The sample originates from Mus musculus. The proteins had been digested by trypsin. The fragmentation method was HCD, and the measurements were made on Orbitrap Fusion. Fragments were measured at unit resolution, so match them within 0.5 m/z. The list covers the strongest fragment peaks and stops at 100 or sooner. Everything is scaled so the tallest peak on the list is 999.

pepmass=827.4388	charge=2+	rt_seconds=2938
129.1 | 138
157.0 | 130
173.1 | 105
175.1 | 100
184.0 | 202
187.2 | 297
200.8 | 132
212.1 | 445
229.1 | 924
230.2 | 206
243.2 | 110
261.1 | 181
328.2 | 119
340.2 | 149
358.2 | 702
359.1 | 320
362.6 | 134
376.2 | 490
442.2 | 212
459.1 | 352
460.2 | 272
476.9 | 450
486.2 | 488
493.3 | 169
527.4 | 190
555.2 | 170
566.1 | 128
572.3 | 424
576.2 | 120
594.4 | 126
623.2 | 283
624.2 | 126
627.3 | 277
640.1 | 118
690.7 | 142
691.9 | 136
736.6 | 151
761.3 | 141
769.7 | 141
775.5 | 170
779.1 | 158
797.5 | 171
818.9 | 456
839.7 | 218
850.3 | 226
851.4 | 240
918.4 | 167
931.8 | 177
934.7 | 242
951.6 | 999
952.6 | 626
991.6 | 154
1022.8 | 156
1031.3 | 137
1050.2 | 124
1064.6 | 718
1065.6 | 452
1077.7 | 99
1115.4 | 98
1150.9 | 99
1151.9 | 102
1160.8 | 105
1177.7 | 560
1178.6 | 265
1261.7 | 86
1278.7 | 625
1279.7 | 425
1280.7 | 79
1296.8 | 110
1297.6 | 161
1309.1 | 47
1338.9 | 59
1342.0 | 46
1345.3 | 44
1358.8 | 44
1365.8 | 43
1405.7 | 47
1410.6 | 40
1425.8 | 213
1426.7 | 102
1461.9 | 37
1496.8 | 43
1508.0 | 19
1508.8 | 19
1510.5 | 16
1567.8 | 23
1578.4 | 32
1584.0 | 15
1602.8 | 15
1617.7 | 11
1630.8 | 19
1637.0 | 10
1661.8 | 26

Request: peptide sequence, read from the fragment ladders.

With a charge of 2+, the precursor at m/z 827.4388 amounts to 1652.863 Da as a neutral molecule.

y fragments, read from the C-terminus, starting with one water and one proton (19.018):
y2 261.1: +242.1 = maybe E + L/I, or K/Q + N; order not shown
y3 358.2: +97.1 = P
y 486.2: +128.0 = maybe K/Q, or A + G; order not shown
y 623.2: +137.0 = H
y 736.6: +113.4 = L/I
y 850.3: +113.7 = N
y 951.6: +101.3 = T
y 1064.6: +113.0 = L/I
y 1177.7: +113.1 = L/I
y 1278.7: +101.0 = T
y 1425.8: +147.1 = F
Step from the last y ion to MH+: 228.1 = maybe D + L/I, or E + V, or M + P, or N + N; order not shown

b ions, from the N-terminus, starting at a proton (1.007):
b2 229.1: +228.1 = maybe D + L/I, or E + V, or M + P, or N + N; order not shown
b3 376.2: +147.1 = F
b 918.4: +542.2 = a gap (residues unknown)
b 1296.8: +378.4 = a gap (residues unknown)
Delta (MH+ - H2O - last b): 339.1 = a gap (residues unknown)

That gives {228.1}FTLLTNLH{128.0}P{242.1}; these steps do not settle the rest. Leu and Ile weigh the same, so both are written L.

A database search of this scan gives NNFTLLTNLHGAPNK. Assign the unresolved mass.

228.1 Da is NN, whose residues add up to 228.086.
128.0 Da is GA, whose residues add up to 128.059.
242.1 Da is NK, whose residues add up to 242.138.
Peptide mass: 1652.863 Da (calculated).

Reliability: 0.99
Assignments: y9 = 951.6 | b2 = 229.1 | y10 = 1064.6 | y3 = 358.2 | y9 isotope = 952.6 | y12 = 1278.7 | y11 = 1177.7 | b3 = 376.2 | y5 = 486.2 | y10 isotope = 1065.6 | b2-NH3 = 212.1 | y12 isotope = 1279.7 | b5-H2O = 572.3 | b4-H2O = 459.1 | y6 = 623.2 | y11 isotope = 1178.6 | y8 = 850.3 | y13 = 1425.8 | y2 = 261.1 | b8 = 918.4 | y7 = 736.6 | y3-H2O = 340.2 | y1-H2O = 129.1 | y6 isotope = 624.2 | b12 = 1296.8 | y2-H2O = 243.2 | y13 isotope = 1426.7 | y12-NH3 = 1261.7 | a13 = 1365.8